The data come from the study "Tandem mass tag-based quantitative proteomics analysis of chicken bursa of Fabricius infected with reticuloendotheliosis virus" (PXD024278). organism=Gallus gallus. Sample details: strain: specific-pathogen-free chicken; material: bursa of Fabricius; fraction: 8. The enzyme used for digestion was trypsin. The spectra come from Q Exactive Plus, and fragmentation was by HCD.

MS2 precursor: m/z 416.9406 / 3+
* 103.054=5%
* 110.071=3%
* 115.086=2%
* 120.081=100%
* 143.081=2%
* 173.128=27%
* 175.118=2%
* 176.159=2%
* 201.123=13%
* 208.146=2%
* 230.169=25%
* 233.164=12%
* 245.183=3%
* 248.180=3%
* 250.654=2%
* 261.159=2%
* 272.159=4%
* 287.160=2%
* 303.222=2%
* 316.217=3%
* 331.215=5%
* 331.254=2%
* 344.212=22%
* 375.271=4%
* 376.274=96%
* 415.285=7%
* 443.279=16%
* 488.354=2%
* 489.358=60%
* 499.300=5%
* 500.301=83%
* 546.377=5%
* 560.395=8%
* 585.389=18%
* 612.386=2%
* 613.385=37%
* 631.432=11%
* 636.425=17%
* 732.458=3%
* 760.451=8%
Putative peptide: [TMT6plex]-NVGIFLK[TMT6plex] - moderate; or [TMT6plex]-NVGLFLK[TMT6plex] - very weak
Observed mass: 1247.800 Da
Fragment matches (first sequence): 120.081 is immonium F | 376.274 is y1+ | 500.301 is b3+ | 489.358 is y2+ | 613.385 is b4+ | 230.169 is intact tag | 344.212 is b1+ | 585.389 is a4+ | 636.425 is y3+ | 443.279 is b2+ | 233.164 is internal IF-CO | 760.451 is b5+ | 415.285 is a2+ | 316.217 is a1+ | 245.183 is y2++ | 732.458 is a5+ | 261.159 is internal IF